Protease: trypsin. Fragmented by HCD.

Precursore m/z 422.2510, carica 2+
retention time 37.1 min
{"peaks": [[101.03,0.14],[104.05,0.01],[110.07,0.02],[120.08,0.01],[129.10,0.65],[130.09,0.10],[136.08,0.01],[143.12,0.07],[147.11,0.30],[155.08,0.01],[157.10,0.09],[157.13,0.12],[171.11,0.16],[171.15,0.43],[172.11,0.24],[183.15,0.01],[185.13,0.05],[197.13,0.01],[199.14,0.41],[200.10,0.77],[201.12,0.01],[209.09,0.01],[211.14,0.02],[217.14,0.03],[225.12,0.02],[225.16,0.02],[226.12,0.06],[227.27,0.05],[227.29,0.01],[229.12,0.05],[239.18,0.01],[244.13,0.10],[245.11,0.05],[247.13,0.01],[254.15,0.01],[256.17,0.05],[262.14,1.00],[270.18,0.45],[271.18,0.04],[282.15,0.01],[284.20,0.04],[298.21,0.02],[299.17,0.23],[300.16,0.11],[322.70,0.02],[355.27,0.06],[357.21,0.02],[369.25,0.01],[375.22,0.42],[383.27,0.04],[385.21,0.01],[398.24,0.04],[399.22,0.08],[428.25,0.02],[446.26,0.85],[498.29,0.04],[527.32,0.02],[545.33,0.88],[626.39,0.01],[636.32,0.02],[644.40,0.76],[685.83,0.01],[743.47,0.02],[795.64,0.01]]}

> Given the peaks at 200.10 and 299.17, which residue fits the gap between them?
The observed gap, 99.07, agrees with the residue mass of valine (V), 99.07.

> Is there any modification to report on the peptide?
Yes. Modification list: carbamylation on the N-terminus.

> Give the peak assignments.
147.11 [y1 +K], 262.14 [y2 +D], 375.22 [y3 +I], 446.26 [y4 +A], 545.33 [y5 +V], 644.40 [y6 +V], 322.70 [y6 2+], 743.47 [y7 +V], 101.03 [b1 +(carb)-G], 200.10 [b2 +V], 299.17 [b3 +V], 398.24 [b4 +V], 129.10 [y1-H2O], 130.09 [y1-NH3], 244.13 [y2-H2O], 245.11 [y2-NH3], 357.21 [y3-H2O], 428.25 [y4-H2O], 527.32 [y5-H2O], 626.39 [y6-H2O], 172.11 [a2], 271.18 [a3], 143.12 [int VA-CO], 157.13 [int AI-CO], 171.11 [int VA], 171.15 [int VV-CO], 185.13 [int AI], 199.14 [int VV], 201.12 [int ID-CO], 229.12 [int ID], 270.18 [int VVA], 284.20 [int VAI], 298.21 [int VVV], 300.16 [int AID], 369.25 [int VVVA], 383.27 [int VVAI], 399.22 [int VAID]

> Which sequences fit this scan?
(carb)-GVVVAIDK (confidence 0.90)